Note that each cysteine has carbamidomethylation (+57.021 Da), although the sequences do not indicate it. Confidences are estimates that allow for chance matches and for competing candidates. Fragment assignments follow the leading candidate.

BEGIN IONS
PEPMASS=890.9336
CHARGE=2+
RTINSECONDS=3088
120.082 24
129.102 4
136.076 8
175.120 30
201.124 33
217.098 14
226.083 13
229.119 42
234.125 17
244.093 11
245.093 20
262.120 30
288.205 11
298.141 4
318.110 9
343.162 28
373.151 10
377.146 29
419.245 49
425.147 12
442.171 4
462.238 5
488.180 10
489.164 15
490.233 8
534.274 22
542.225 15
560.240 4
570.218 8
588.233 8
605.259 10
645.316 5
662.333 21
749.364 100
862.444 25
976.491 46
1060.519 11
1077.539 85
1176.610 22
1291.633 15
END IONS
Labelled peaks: 175.120 y1 +R, 288.205 y2 +L, 419.245 y3 +M, 534.274 y4 +D, 662.333 y5 +Q, 749.364 y6 +S, 862.444 y7 +L, 976.491 y8 +N, 1077.539 y9 +T, 1176.610 y10 +V, 1291.633 y11 +D, 229.119 b2 +VE, 343.162 b3 +N, 490.233 b4 +F, 605.259 b5 +D, 1060.519 y9-NH3, 588.233 b5-NH3, 201.124 a2, 462.238 a4, 226.083 internal-EN-H2O, 234.125 internal-NF-CO, 244.093 internal-EN, 262.120 internal-NF, 377.146 internal-NFD, 120.082 F immonium
What it could be: {"VENFDVTNLSQDMLR": 0.99}
PTMs: none | Calculated mass: 1779.8461 Da | Error: +3.6 ppm | Species: Homo sapiens | Order not fixed by the main ion series: V1-E2

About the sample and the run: The sample was obtained from Homo sapiens. The peptide ions were fragmented by HCD.